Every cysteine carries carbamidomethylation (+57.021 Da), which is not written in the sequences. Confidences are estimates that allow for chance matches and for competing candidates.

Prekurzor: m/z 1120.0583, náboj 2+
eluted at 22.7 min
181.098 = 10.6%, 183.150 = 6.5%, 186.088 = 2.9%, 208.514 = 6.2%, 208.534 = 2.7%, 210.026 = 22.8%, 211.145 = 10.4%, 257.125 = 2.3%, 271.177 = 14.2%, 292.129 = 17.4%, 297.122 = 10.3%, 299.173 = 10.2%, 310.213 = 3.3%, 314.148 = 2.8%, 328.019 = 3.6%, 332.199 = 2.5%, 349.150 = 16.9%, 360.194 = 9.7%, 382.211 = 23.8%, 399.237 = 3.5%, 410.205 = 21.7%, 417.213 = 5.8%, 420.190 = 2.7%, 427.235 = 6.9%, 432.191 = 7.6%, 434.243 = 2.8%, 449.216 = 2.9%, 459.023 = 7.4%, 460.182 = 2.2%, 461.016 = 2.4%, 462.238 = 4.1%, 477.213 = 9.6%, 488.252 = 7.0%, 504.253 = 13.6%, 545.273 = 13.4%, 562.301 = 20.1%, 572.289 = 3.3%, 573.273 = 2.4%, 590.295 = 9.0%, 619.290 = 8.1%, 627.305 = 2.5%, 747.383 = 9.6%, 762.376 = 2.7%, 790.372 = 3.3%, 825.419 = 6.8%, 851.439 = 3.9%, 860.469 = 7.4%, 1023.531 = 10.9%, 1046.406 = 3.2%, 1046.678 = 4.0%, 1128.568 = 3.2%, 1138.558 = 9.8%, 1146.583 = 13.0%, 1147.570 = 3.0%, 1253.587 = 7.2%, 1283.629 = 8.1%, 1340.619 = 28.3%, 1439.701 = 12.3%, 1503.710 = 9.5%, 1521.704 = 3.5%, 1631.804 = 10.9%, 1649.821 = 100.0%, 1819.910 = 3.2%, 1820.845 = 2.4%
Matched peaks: 504.253 (y4); 619.290 (y5 +D); 747.383 (y6 +K); 860.469 (y7 +L); 1023.531 (y8 +Y); 1138.558 (y9 +D); 1253.587 (y10 +D); 627.305 (y10^2); 1340.619 (y11 +S); 1439.701 (y12 +V); 1649.821 (y14 +PL); 825.419 (y14^2); 1819.910 (y16 +GI); 292.129 (b2 +YQ); 349.150 (b3 +G); 420.190 (b4 +A); 477.213 (b5 +G); 590.295 (b6 +I); 1631.804 (y14-H2O); 460.182 (b5-NH3); 572.289 (b6-H2O); 573.273 (b6-NH3); 449.216 (a5); 562.301 (a6); 183.150 (internal-IP-CO); 186.088 (internal-QG); 211.145 (internal-IP); 257.125 (internal-QGA); 299.173 (internal-GAGI); 310.213 (internal-PLV); 314.148 (internal-QGAG)
Call: YQGAGIPLVSDDYLKDHGYK - 99%
PTMs: none | Formula: C102H151N25O32 | Theoretical neutral mass: 2238.0957 Da | Error: +2.8 ppm | Intensity explained: 59% | Cleavages seen: 14 of 19 | Precursor neutral mass: 2238.102 Da | Order taken from the database: Y1-Q2, P7-L8, H17-K20

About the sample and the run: The protease here was trypsin. MS/MS on Q Exactive HF, fragmentation by HCD.